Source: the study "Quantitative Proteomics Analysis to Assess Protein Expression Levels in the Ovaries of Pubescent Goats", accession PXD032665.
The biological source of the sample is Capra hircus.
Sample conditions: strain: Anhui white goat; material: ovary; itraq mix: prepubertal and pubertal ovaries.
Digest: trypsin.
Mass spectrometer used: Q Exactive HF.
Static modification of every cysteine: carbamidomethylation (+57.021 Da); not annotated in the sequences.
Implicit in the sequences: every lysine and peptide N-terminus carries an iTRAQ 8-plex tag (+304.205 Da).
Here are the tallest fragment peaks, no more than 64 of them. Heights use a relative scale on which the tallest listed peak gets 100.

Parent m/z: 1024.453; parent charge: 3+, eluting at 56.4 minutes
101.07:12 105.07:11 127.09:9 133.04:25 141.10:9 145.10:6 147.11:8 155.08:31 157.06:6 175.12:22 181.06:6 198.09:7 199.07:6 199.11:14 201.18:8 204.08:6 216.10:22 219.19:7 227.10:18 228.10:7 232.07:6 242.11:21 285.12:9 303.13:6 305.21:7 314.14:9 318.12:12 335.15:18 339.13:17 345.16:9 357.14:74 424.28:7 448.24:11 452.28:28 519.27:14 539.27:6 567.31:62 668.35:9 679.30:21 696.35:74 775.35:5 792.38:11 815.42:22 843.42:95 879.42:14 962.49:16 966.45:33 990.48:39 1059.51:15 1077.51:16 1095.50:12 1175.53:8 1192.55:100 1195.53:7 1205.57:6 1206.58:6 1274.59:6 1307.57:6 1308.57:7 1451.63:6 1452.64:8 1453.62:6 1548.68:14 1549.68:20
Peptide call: FDEFFSQSCAPGSDPESSLCALCR
Probability: 0.99
PTMs: only the fixed ones | Matched intensity: 90% | Cleavages seen: 21 of 23 | Precursor neutral mass: 3070.337 Da | Order not shown by the fragments: S8-C9, G12-S13
Marked peaks:
175.12	y1
335.15	y2
448.24	y3
519.27	y4
679.30	y5
792.38	y6
879.42	y7
966.45	y8
1095.50	y9
1192.55	y10
1307.57	y11
1451.63	y13
1548.68	y14
452.28	b1
567.31	b2
696.35	b3
843.42	b4
990.48	b5
1077.51	b6
1205.57	b7
1452.64	b9
318.12	y2-NH3
775.35	y6-NH3
1175.53	y10-NH3
1059.51	b6-H2O
1274.59	b8-H2O
424.28	a1
668.35	a3
815.42	a4
962.49	a5
127.09	internal PG-CO
155.08	internal PG
198.09	internal SQ-H2O
199.11	internal PE-CO
204.08	internal CA-CO
216.10	internal SQ
227.10	internal PE
232.07	internal CA
242.11	internal PGS
285.12	internal SQS-H2O
303.13	internal SQS
314.14	internal PES
345.16	internal LCA
357.14	internal PGSD
101.07	imm Q
133.04	imm C(cam)
305.21	whole tag
1206.58	b7 M+1
1308.57	y11 M+1
1549.68	y14 M+1